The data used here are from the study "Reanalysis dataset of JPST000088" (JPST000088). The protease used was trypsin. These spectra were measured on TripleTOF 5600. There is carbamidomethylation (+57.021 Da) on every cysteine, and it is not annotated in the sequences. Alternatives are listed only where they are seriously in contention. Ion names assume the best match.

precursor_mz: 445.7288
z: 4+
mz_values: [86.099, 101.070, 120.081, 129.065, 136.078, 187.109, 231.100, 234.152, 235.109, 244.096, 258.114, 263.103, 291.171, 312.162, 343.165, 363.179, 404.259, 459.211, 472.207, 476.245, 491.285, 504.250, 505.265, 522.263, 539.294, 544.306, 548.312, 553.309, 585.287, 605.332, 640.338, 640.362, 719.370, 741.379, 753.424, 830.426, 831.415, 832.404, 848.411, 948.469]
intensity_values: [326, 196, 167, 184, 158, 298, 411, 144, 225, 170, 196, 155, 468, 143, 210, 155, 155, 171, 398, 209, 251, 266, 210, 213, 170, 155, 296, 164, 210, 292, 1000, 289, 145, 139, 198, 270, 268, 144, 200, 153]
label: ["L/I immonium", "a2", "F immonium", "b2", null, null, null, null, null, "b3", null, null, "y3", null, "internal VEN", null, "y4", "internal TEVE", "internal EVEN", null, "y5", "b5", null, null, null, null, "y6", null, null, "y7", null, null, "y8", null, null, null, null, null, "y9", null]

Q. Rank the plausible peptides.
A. GADFLVTEVENGGSLGSK (99%)

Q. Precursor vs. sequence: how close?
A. The theoretical m/z is 445.7244, which gives an error of +9.8 ppm.

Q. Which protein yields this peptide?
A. Pyruvate kinase PKM (PKM, P14618), residues 189 to 206.

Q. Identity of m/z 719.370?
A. The identity of the m/z 719.370 peak is y8: the last 8 residues (NGGSLGSK), charge 1+.